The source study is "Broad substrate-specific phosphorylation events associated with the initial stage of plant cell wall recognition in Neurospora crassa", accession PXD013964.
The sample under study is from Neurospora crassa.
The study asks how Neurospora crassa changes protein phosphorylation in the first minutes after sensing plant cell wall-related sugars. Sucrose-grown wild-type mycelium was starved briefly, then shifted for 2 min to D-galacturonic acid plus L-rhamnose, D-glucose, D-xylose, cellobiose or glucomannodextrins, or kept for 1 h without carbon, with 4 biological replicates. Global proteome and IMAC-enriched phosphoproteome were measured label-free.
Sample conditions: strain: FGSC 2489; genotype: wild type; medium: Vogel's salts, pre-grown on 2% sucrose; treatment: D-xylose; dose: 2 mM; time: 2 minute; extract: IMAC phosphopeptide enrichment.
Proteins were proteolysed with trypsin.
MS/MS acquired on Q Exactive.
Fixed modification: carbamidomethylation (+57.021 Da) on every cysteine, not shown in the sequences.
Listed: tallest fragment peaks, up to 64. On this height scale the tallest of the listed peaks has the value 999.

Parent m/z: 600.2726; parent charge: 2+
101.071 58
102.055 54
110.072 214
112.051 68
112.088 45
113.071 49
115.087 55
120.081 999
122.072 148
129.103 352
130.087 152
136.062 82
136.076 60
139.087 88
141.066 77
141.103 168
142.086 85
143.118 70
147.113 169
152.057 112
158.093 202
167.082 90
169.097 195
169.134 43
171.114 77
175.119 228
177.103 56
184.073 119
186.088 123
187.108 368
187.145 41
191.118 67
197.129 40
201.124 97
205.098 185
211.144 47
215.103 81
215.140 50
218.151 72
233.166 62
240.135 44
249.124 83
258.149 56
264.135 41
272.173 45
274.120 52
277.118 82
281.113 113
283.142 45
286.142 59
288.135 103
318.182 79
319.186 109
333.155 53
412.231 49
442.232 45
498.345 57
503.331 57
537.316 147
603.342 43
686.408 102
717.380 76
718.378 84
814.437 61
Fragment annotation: 147.113 (y(1)) | 412.231 (y(3)) | 717.380 (y(6)) | 814.437 (y(7)) | 129.103 (y(1)-H2O) | 130.087 (y(1)-NH3) | 258.149 (y(2)-NH3) | 442.232 (y(8)-H3PO4(2+)) | 288.135 (b(3)-H3PO4) | 191.118 (a(2)) | 101.071 (Q immonium) | 110.072 (H immonium) | 120.081 (F immonium)
Rank 1: AFS(+79.97)PPAHHQK [confident]
Error: +1.8 ppm
Share of listed intensity explained: 34%
Cleavages seen: 4 of 9
Source protein: C3H1-type domain-containing protein (NCU00967, Q7SGF5)
Location: 314-323
Taxon: Neurospora crassa
Neutral mass: 1198.531 Da